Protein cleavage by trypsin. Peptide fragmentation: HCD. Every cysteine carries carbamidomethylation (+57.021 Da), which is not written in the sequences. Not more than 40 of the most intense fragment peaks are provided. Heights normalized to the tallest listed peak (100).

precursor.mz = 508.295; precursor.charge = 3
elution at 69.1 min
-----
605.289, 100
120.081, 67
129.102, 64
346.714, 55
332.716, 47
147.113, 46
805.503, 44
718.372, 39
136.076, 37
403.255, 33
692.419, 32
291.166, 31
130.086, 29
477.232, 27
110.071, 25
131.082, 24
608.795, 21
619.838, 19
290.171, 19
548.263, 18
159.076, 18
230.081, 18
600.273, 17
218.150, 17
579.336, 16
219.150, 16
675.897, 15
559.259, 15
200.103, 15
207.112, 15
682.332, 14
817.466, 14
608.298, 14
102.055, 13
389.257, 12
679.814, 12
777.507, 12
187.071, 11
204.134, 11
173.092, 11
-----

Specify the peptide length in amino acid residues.
15 residues in total.

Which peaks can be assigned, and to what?
y7 at 605.289, y1-H2O at 129.102, b6²⁺ at 346.714, y1 at 147.113, b7 at 805.503, y8 at 718.372, b7²⁺ at 403.255, b6 at 692.419, y3 at 291.166, y1-NH3 at 130.086, y5 at 477.232, Imm-H at 110.071, b5²⁺ at 290.171, y6 at 548.263, internal-GE-CO at 159.076, b5 at 579.336, y13²⁺ at 675.897, Imm-E at 102.055, a7 at 777.507, internal-GE at 187.071, y2 at 204.134, b2 at 173.092

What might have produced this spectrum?
ATHRLLLLGAGESGK
P(correct): 99%
Competing matches: -

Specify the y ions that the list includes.
y1, y2, y3, y5, y6, y7, y8 and y13.

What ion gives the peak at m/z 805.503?
The ion observed at m/z 805.503 is b7. It represents the first 7 residues (ATHRLLL), charge 1+.